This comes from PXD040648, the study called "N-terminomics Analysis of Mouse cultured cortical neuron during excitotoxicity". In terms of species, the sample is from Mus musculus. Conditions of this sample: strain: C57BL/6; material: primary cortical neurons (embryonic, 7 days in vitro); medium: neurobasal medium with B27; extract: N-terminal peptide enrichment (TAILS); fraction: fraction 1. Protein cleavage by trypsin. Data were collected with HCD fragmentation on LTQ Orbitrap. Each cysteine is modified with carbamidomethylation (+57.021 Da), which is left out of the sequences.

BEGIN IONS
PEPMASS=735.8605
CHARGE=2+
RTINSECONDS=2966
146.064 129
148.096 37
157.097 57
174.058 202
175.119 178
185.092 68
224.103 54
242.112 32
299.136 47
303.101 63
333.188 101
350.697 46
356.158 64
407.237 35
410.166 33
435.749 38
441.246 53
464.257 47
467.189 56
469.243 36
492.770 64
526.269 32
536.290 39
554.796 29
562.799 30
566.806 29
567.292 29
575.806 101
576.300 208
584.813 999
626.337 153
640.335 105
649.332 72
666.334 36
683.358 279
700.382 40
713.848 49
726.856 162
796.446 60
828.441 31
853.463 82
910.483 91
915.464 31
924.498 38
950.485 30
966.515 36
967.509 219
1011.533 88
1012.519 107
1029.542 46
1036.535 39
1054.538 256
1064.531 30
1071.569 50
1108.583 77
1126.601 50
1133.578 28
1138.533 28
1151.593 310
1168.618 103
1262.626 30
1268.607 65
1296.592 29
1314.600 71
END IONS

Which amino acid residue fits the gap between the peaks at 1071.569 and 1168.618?
The interval measures 97.049 and matches proline (P), residue mass 97.053.

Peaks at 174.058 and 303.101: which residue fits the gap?
The distance between the peaks is 129.043, which fits the residue mass of glutamate (E), 129.043.

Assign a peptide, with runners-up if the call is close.
[Acetyl]-MEPSGGGLGPGRGTR 0.99

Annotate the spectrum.
ion	m/z
a1	146.064
internal PS-CO	157.097
b1	174.058
y1	175.119
internal PS	185.092
internal PSG-H2O	224.103
internal PSG	242.112
internal PSGG	299.136
b2	303.101
y3	333.188
y7(2+)	350.697
internal PSGGG	356.158
y8(2+)	407.237
y9(2+)	435.749
y10(2+)	464.257
internal PSGGGL	469.243
y11(2+)	492.770
y12(2+)	536.290
y13-H2O(2+)	575.806
y13-NH3(2+)	576.300
y13(2+)	584.813
y6-NH3	626.337
y14-H2O(2+)	640.335
y14(2+)	649.332
y7-NH3	683.358
y7	700.382
parent-H2O(2+)	726.856
y8-NH3	796.446
y9-NH3	853.463
y10-NH3	910.483
y11-H2O	966.515
y11-NH3	967.509
y12-NH3	1054.538
y12	1071.569
b12	1138.533
y13-NH3	1151.593
y13	1168.618
a14	1268.607
b14	1296.592